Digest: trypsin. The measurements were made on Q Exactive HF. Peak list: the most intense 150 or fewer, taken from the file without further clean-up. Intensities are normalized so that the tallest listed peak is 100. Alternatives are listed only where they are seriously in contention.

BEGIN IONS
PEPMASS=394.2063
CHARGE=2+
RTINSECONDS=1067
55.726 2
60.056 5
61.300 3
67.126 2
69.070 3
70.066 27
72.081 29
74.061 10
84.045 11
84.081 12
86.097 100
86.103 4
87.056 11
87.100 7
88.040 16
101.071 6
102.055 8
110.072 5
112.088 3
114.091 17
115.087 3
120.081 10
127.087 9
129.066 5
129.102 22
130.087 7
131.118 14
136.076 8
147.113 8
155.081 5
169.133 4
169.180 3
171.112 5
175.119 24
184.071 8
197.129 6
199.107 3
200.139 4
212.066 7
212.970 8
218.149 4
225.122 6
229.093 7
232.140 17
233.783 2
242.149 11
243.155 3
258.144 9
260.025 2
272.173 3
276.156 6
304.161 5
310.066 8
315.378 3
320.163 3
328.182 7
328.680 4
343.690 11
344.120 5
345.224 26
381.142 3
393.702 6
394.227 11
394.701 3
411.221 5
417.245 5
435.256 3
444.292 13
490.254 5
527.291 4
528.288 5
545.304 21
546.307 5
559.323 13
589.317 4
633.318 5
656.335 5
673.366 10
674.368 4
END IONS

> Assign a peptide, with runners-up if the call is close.
NNDVIGR 99%

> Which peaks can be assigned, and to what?
72.08: immonium V | 86.10: immonium L/I | 87.06: a1 | 87.10: immonium L/I isotope | 88.04: immonium D | 112.09: immonium R-NH3 | 171.11: int(IG) | 175.12: y1 | 212.07: b2-NH3 | 229.09: b2 | 232.14: y2 | 328.18: y6-H2O++ | 328.68: y6-H2O++ isotope | 344.12: b3 | 345.22: y3 | 444.29: y4 | 559.32: y5 | 656.34: y6-NH3 | 673.37: y6 | 674.37: y6 isotope

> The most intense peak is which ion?
What appears at m/z 86.097 is immonium L/I, namely the immonium ion of leucine or isoleucine.

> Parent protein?
Focal adhesion kinase 1 (PTK2, F1MS29), residues 669 to 675.

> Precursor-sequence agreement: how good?
The m/z should be 394.2065 in theory, so the error is -0.5 ppm.

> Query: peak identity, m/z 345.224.
What appears at m/z 345.224 is y3, namely the last 3 residues (IGR), charge 1+.